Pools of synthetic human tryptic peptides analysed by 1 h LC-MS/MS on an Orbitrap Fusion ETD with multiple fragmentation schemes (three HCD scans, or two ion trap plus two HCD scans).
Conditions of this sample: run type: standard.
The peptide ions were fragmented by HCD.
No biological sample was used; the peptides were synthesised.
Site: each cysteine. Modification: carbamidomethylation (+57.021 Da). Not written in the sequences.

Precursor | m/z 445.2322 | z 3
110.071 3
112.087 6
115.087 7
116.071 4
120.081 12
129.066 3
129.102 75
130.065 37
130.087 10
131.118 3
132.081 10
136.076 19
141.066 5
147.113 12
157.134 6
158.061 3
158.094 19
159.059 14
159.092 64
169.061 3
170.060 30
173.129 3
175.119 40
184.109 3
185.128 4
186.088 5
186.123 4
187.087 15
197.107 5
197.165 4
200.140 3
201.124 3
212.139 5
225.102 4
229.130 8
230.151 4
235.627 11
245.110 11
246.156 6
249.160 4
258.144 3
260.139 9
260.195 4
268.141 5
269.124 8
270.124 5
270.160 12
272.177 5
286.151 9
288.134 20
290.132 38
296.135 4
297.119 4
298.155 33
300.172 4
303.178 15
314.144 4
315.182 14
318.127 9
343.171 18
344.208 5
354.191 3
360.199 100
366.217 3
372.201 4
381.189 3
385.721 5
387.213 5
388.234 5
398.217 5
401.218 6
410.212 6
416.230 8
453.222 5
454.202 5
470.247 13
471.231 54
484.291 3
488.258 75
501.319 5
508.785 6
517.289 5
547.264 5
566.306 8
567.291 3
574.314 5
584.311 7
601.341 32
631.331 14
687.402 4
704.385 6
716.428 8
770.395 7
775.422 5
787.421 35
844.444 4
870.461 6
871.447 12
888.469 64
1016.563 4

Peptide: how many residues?
Residue count: 11.

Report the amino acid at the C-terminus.
Residue: arginine (R).

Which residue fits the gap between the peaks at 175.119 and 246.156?
Here the gap is 71.037, a match for alanine (A) with its residue mass of 71.037.

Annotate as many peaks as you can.
  175.119 y1
  246.156 y2
  303.178 y3
  360.199 y4
  488.258 y5
  601.341 y6
  787.421 y7
  888.469 y8
  1016.563 y9
  508.785 y9++
  318.127 b2
  547.264 b4
  158.094 y1-NH3
  229.130 y2-NH3
  286.151 y3-NH3
  343.171 y4-NH3
  471.231 y5-NH3
  584.311 y6-NH3
  770.395 y7-NH3
  870.461 y8-H2O
  871.447 y8-NH3
  290.132 a2
  129.066 int GA
  186.088 int QG
  212.139 int KT-H2O
  230.151 int KT
  260.139 int TW-CO
  270.124 int TW-H2O
  272.177 int WL-CO
  288.134 int TW
  300.172 int WL
  314.144 int QGGA
  315.182 int WK
  398.217 int WKT-H2O
  401.218 int TWL
  416.230 int WKT
  112.087 R-NH3 immonium
  159.092 W immonium

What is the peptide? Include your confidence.
1. MWKTWLQGGAR: 0.98

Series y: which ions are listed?
y1, y2, y3, y4, y5, y6, y7, y8 and y9.

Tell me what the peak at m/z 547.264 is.
m/z 547.264 = b4; the first 4 residues (MWKT), charge 1+.